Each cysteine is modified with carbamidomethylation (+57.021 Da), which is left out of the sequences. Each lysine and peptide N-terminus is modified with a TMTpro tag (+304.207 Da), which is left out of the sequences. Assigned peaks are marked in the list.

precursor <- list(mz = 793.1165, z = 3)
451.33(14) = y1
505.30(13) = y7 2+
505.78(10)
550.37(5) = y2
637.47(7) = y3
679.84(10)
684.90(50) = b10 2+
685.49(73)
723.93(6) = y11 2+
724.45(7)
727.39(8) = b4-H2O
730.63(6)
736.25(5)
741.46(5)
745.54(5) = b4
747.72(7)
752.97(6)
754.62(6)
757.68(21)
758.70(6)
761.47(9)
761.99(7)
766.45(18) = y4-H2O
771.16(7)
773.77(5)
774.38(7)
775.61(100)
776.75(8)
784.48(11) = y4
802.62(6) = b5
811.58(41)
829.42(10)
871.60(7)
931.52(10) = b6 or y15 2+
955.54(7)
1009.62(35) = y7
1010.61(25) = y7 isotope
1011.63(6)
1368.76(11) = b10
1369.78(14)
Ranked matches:
1) NPQTGEPINIPAGFSVK - 99%
Chemical formula: C95[13C]14H175N23[15N]4O31 | Bonds covered: 8 of 16 | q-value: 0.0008 | Protein: DNA-binding protein HU 1 (KY5_3107c, A0A291Q9G9)

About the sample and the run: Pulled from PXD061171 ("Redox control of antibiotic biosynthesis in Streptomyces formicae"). The sample was prepared from Streptomyces formicae. The sample: material: whole-cell biomass; medium: SFM agar; time: 5 days growth. The enzyme used for digestion was trypsin. Fragment spectra were generated by CID and measured on Orbitrap Eclipse. Fragments were measured at unit resolution, so match them within 0.5 m/z.